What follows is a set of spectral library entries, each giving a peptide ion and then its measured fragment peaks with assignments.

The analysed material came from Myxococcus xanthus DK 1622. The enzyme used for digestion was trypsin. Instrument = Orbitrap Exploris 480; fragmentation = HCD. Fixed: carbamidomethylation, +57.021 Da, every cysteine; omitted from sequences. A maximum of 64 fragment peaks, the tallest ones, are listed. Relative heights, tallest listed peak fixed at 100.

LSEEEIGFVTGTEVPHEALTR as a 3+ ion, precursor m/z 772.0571
(259.0924 10%)
(260.1979 11%)
(284.1623 21%)
(285.1618 7%)
(299.1363 15%)
(312.1557 9%) <b3-H2O>
(344.1453 12%)
(375.2248 31%)
(380.1940 12%)
(398.1997 10%)
(412.2233 7%) <y7^2+>
(449.2130 7%)
(457.2292 10%)
(467.2261 7%)
(474.2951 10%)
(475.1679 7%) <int SEEE>
(495.2188 19%)
(513.2310 100%)
(561.3291 21%)
(570.2407 7%) <b5-H2O>
(588.2536 13%) <b5>
(598.3214 13%)
(605.3185 9%) <y11^2+>
(607.7856 11%)
(608.2945 39%)
(626.3162 60%)
(644.3237 17%)
(655.8408 21%) <y12^2+>
(660.8186 11%)
(665.8047 8%)
(675.3621 12%)
(686.3373 9%)
(701.3400 7%) <b6>
(705.3724 13%) <y13^2+>
(726.3758 7%) <y6>
(734.3555 8%)
(750.3399 11%)
(754.4094 55%)
(755.3954 23%)
(778.9117 6%) <y14^2+>
(793.9466 7%)
(794.4500 13%)
(807.4164 36%) <y15^2+>
(823.4438 58%) <y7>
(847.4374 11%)
(863.9533 10%) <y16^2+>
(864.4548 15%) <y16^2+ 13C>
(886.9594 9%)
(915.4971 13%)
(922.5139 12%) <y8>
(928.4813 7%) <y17^2+>
(931.4282 8%)
(932.4380 9%)
(958.5040 21%)
(959.0168 34%)
(975.4891 17%)
(1015.5528 20%)
(1051.5494 7%) <y9>
(1065.5253 6%)
(1088.5648 10%)
(1209.6296 13%) <y11>
(1215.5685 10%)
(1310.6726 17%) <y12>
(1330.6049 8%)
How sure: high, 99%